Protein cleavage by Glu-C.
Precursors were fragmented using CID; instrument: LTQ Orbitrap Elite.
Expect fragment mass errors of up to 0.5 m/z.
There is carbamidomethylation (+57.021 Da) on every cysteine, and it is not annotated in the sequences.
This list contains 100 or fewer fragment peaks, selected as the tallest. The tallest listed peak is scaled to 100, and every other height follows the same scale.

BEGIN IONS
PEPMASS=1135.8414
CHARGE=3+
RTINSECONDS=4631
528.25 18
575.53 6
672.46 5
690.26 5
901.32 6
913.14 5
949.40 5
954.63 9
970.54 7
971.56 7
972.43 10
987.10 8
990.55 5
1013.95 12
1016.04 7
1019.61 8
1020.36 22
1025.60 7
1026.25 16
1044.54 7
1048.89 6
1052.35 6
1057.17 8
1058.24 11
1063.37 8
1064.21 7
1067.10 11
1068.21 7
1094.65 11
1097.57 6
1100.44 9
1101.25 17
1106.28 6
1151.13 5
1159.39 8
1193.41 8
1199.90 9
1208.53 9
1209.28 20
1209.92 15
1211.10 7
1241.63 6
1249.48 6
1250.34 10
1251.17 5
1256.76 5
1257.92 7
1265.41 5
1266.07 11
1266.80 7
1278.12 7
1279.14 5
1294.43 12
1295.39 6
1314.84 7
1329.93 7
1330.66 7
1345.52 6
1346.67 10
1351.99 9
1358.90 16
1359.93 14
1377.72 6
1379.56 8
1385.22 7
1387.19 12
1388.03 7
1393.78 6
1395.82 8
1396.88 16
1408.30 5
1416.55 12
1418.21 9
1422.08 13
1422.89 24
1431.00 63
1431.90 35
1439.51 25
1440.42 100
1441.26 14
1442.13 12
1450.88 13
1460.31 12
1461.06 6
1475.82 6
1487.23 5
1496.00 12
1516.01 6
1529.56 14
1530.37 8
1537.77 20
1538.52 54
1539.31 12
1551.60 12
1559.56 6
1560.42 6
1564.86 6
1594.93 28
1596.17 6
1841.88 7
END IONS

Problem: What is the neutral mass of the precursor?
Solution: By the relation M = (m/z − 1.00728) × 3, M is 3404.502 Da.

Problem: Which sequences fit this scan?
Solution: CQQASDGQLCYKCNQPGHIAVNCTSPVIEA
Probability correct: 99%

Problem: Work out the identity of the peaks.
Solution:
ion	m/z
y5	528.25
y9	990.55
y15	1564.86
y21 2+	1209.92
y24 2+	1358.90
y25 2+	1416.55
b6	690.26
b12	1439.51
b15	1841.88
b18 2+	1067.10
b21 2+	1208.53
b23 2+	1345.52
b27 2+	1537.77
b28 3+	1063.37
y9-H2O	972.43
b11-NH3	1294.43
b24-H2O 2+	1387.19
b25-H2O 2+ or b25-NH3 2+	1431.00
y26-H2O 2+ or y14-NH3	1450.88
b11-NH3 iso1	1295.39

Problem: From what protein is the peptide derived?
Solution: Cellular nucleic acid-binding protein homolog (byr3, P36627), residues 150 to 179.